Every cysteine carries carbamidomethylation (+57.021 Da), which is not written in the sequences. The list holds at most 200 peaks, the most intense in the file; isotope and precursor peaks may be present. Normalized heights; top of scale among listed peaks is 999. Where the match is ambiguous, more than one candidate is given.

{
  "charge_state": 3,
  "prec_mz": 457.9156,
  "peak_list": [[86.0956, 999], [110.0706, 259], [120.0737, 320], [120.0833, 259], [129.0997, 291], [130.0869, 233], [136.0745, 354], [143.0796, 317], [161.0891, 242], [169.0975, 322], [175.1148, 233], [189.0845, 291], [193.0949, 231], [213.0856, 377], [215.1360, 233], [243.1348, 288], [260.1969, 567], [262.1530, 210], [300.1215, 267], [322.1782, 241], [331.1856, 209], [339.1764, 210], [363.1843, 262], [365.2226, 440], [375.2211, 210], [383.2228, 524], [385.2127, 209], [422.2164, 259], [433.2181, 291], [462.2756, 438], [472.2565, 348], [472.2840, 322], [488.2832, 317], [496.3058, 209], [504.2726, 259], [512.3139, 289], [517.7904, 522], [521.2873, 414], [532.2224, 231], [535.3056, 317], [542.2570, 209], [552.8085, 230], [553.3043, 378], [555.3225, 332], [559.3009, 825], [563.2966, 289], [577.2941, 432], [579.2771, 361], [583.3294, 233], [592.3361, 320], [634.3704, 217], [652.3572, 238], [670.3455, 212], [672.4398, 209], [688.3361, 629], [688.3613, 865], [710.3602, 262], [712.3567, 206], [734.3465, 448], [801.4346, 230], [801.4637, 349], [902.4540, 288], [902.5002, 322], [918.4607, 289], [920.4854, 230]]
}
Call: STPAITLESPDIK
Match confidence: confident
Modified residues: none | Bonds covered: 8 of 12 | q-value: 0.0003 | Residues the ladder does not order: S1-T2, P3-I5, I12-K13
Fragment assignments: 86.0956 Imm-L/I, 130.0869 y1-NH3, 161.0891 a2, 189.0845 b2, 260.1969 y2, 300.1215 internal SPD, 375.2211 y3, 472.2840 y4, 553.3043 b6-H2O, 559.3009 y5, 583.3294 y11-H2O 2+, 592.3361 y11 2+, 670.3455 y6-H2O, 688.3613 y6, 801.4346 y7, 902.5002 y8

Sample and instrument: The material is from Homo sapiens. Experimental condition: material: induced pluripotent stem cells; strain: 32R1-P32. Peptides were generated by digestion with trypsin. Note that the instrument was TripleTOF 5600.